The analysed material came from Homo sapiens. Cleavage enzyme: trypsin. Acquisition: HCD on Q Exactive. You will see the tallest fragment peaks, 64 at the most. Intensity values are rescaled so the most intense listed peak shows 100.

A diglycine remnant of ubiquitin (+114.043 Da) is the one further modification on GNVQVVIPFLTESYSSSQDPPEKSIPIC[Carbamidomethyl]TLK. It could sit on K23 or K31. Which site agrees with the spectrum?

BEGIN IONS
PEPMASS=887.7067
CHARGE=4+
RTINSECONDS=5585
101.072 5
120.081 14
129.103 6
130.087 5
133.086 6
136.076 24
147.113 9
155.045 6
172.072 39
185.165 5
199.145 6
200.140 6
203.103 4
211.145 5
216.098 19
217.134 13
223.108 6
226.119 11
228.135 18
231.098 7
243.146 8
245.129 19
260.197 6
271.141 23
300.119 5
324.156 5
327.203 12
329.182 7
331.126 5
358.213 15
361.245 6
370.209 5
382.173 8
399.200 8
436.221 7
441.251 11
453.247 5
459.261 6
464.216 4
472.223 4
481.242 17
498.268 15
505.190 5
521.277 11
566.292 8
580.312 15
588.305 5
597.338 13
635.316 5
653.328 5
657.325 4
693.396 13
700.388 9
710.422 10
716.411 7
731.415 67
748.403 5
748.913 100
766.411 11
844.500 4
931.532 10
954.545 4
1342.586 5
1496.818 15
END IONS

GNVQVVIPFLTESYSSSQDPPEK[GG]SIPIC[Carbamidomethyl]TLK, with K23 as the site. Placement on K23 fits y4 at 521.277, y6 at 731.415 and y8 at 931.532; placement on K31 does not.

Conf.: very strong, 99%
Fragment annotation:
ion	m/z
imm Q	101.072
imm F	120.081
y1-18	129.103
y1-17	130.087
imm Y	136.076
y1	147.113
b2-17	155.045
b2	172.072
internal VV	199.145
internal VQ-28	200.140
internal TE-28	203.103
internal IP	211.145
internal SQ	216.098
internal PF-28	217.134
internal VQ	228.135
internal TE	231.098
a3	243.146
internal PF	245.129
y2	260.197
b3	271.141
internal PPE	324.156
internal VQV	327.203
internal SQD	331.126
internal IPF	358.213
y3	361.245
b4-17	382.173
b4	399.200
internal PFLT	459.261
internal PIC[Carbamidomethyl]T	472.223
b5-17	481.242
b5	498.268
y4	521.277
internal PPEK[GG]	566.292
b6-17	580.312
internal PFLTE	588.305
b6	597.338
internal PPEK[GG]S	653.328
b7-17	693.396
y11^2	700.388
b7	710.422
y6	731.415
y12^2	748.913
internal PPEK[GG]SI	766.411
y7	844.500
y8	931.532
b9	954.545
y12	1496.818